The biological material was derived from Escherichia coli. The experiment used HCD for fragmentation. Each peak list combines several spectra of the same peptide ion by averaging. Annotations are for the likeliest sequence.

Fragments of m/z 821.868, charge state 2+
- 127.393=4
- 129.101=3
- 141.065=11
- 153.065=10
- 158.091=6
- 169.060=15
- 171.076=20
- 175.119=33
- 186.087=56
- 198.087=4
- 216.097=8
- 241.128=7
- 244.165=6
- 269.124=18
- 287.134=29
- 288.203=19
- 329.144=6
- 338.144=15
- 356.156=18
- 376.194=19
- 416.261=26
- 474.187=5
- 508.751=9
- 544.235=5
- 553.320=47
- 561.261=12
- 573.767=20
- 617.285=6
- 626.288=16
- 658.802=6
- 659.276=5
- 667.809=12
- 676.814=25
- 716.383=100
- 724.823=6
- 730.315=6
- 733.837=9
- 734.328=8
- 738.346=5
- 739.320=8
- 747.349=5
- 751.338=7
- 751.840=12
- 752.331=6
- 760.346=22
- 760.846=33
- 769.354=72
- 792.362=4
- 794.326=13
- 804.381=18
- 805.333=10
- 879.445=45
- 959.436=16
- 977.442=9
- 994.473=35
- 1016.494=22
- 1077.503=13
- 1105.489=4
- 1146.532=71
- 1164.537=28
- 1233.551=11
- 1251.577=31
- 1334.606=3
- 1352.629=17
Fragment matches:
| m/z | ion |
|---|---|
| 716.383 | y5 |
| 186.087 | b2 |
| 553.320 | y4 |
| 879.445 | y6 |
| 994.473 | y7 |
| 175.119 | y1 |
| 287.134 | b3 |
| 416.261 | y3 |
| 288.203 | y2 |
| 269.124 | b3-18 |
| 356.156 | b4-18 |
| 169.060 | b2-17 |
| 977.442 | y7-17 |
| 216.097 | internal-NT |
| 158.091 | a2 |
| 198.087 | internal-NT-18 |
Candidates:
#1 ANTSSM(cam)DYYHQLR: 99%
Calculated monoisotopic mass: 1641.7206 Da; Explained intensity: 41%; Backbone bonds with an ion: 9 of 12; Protein's organism: Escherichia coli; Order taken from the database: A1-N2, S4-M6